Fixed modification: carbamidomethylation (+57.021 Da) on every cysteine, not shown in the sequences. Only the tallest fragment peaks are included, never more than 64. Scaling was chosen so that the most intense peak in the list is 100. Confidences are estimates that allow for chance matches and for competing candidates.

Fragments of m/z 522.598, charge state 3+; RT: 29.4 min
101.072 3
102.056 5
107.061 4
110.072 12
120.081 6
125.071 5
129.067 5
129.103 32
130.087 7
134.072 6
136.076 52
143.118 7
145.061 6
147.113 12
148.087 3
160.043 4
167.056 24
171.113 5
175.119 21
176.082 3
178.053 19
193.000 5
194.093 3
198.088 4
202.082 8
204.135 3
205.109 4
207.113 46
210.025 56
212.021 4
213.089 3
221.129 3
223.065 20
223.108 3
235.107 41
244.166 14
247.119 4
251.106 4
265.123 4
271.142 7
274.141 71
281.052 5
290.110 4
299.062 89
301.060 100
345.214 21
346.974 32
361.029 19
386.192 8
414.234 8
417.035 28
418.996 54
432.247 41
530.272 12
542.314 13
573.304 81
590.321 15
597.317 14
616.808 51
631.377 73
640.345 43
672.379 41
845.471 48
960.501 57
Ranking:
  YAVSGGADDVAKSPTK | secure, 99%
Modified residues: none
Chemical formula: C67H108N18O25
Theoretical neutral mass: 1564.7733 Da
Backbone bonds with an ion: 8 of 15
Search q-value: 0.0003
Measured neutral mass: 1564.772 Da
Order taken from the database: Y1-A2, S4-A7, D9-V10, A11-K12, P14-T15
Labelled peaks: 129.10 y1-H2O, 130.09 y1-NH3, 136.08 immonium Y, 147.11 y1, 202.08 internal-SGG, 207.11 a2, 235.11 b2, 345.21 y3, 414.23 y4-H2O, 432.25 y4, 616.81 y13 2+, 631.38 y6, 845.47 y8, 960.50 y9

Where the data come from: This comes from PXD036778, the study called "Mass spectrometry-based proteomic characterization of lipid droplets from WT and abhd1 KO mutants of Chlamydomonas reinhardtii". The sample was taken from Chlamydomonas reinhardtii. Recorded for this sample: material: isolated lipid droplets; treatment: nitrogen starvation; genotype: wild type. Protein digestion was performed with trypsin. The data come from Q Exactive HF.